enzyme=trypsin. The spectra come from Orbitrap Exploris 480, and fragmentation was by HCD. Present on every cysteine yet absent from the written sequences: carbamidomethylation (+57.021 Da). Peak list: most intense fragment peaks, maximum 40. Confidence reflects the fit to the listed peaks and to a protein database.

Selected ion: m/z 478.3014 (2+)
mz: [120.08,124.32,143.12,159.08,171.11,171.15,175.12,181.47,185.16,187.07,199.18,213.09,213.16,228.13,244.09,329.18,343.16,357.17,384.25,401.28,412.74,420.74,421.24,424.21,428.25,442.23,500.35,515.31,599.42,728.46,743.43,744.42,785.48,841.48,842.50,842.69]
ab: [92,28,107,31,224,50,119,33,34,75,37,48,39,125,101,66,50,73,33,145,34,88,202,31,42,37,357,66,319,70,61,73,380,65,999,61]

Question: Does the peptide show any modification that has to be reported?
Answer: No reportable modification.

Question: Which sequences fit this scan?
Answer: LGGEVVLLR
Est. probability: 0.99

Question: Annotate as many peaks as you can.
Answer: y(1) = 175.12, y(3) = 401.28, y(4) = 500.35, y(5) = 599.42, y(6) = 728.46, y(7) = 785.48, y(8) = 842.50, b(2) = 171.11, b(3) = 228.13, b(4) = 357.17, a(2) = 143.12, a(4) = 329.18, GE-CO internal = 159.08, VL-CO internal = 185.16, GE internal = 187.07, VL internal = 213.16, GGE internal = 244.09, GGEV internal = 343.16

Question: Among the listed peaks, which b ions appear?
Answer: b2, b3 and b4.

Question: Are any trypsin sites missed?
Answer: None present.